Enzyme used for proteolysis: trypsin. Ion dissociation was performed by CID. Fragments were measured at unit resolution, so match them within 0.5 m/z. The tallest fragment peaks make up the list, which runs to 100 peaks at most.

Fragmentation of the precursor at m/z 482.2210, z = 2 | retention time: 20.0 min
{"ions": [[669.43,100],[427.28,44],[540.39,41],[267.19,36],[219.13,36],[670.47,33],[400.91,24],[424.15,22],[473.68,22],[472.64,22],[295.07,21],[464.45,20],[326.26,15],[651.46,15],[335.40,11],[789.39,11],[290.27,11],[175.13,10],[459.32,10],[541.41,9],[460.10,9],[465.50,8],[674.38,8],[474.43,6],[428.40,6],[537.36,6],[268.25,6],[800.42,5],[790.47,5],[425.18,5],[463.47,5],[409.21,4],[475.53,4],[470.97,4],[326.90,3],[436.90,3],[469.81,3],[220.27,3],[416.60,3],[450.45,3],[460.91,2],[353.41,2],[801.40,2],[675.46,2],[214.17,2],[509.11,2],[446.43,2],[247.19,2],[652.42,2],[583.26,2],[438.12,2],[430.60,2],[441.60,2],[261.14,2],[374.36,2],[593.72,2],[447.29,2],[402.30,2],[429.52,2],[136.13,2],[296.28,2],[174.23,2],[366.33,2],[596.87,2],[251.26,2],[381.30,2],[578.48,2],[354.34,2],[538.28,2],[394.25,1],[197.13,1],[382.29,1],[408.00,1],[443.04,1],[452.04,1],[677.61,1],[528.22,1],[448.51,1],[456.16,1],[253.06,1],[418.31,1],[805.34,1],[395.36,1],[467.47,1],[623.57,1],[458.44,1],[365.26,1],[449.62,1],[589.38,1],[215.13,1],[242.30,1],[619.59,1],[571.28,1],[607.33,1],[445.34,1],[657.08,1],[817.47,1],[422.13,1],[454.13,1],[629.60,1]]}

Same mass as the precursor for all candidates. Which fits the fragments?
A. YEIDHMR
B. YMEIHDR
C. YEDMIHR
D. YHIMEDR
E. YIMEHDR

It is B, YMEIHDR.

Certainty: almost certain
Assigned peaks: [(175.13, "y1"), (267.19, "a2"), (290.27, "y2"), (295.07, "b2"), (326.26, "y5-H2O(2+)"), (335.40, "y5(2+)"), (400.91, "y6(2+)"), (409.21, "y3-H2O"), (424.15, "b3"), (425.18, "b3 M+1"), (427.28, "y3"), (428.40, "y3 M+1"), (537.36, "b4"), (538.28, "b4 M+1"), (540.39, "y4"), (541.41, "y4 M+1"), (651.46, "y5-H2O"), (669.43, "y5"), (670.47, "y5 M+1"), (674.38, "b5"), (675.46, "b5 M+1"), (789.39, "b6"), (790.47, "b6 M+1"), (800.42, "y6"), (801.40, "y6 M+1")]